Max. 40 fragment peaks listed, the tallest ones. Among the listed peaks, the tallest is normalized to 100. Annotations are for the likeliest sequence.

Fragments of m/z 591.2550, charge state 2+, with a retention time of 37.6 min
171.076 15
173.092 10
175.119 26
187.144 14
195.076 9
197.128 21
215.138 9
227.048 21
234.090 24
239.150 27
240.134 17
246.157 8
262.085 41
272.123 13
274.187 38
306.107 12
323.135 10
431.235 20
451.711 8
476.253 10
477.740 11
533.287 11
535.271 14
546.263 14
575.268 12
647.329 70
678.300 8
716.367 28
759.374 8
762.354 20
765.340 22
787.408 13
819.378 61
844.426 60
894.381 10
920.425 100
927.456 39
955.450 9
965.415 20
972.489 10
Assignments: 175.119 = y1 +R, 246.157 = y2 +A, 533.287 = y5 +GMV, 647.329 = y7 +GG, 762.354 = y8 +D, 819.378 = y9 +G, 920.425 = y10 +T, 262.085 = b2 +TC(+57.02), 451.711 = y10-H2O^2, 234.090 = a2
Candidate peptides: {"TC(+57.02)TGDGGGMVAR": 0.99}
Precursor mass error: -0.9 ppm
Bond coverage: 7 of 11
Protein: Succinate dehydrogenase flavoprotein subunit (sdhA, Q5LXE8)
Observed mass: 1180.495 Da
Order not fixed by the main ion series: T1-C2, G8-V10

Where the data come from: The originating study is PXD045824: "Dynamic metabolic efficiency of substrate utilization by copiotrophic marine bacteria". Species in the dataset: Alteromonas macleodii and Ruegeria pomeroyi DSS-3. Proteins were proteolysed with trypsin. The mass spectrometer used for acquisition was Orbitrap Fusion.